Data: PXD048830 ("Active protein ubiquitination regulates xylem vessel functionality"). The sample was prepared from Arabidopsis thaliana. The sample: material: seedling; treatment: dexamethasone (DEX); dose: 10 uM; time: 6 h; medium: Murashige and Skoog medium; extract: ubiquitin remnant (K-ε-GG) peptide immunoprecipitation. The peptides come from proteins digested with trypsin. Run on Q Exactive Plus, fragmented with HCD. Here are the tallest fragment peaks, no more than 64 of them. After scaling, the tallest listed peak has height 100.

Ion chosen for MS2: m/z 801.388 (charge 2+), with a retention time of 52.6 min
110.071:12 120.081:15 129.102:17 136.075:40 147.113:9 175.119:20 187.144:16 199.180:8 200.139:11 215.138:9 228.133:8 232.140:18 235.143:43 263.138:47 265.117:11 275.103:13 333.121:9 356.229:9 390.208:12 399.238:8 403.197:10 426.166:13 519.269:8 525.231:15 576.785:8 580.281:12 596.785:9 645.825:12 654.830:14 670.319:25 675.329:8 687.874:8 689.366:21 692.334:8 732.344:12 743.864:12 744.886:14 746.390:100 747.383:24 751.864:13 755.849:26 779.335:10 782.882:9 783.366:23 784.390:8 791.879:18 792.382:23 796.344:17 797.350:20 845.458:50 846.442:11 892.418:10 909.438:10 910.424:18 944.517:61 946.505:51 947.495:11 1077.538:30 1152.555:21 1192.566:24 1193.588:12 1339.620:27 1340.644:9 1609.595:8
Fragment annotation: 746.39 -> y7 | 946.51 -> y9 | 845.46 -> y8 | 263.14 -> b2 | 235.14 -> a2 | 136.08 -> imm Y | 1077.54 -> y10 | 1339.62 -> y12 | 670.32 -> y12²⁺ | 1192.57 -> y11 | 792.38 -> p-H2O²⁺ | 689.37 -> y6 | 175.12 -> y1 | 232.14 -> y2 | 120.08 -> imm F | 525.23 -> b4 | 751.86 -> y13²⁺ | 426.17 -> int(YFD) | 390.21 -> y4 | 596.79 -> y11²⁺
Shortlist:
* VYFDMTVGGK[GG]SAGR (prob. 0.99)
Elemental formula: C69H108N20O22S; Calculated monoisotopic mass: 1600.7668 Da; Intensity explained: 50%; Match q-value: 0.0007; Source protein: Peptidyl-prolyl cis-trans isomerase CYP19-1 (CYP19-1, Q38900); Residues: 7-20; Precursor neutral mass: 1600.761 Da; Residues whose order the peaks leave open: G9-K10, S11-A12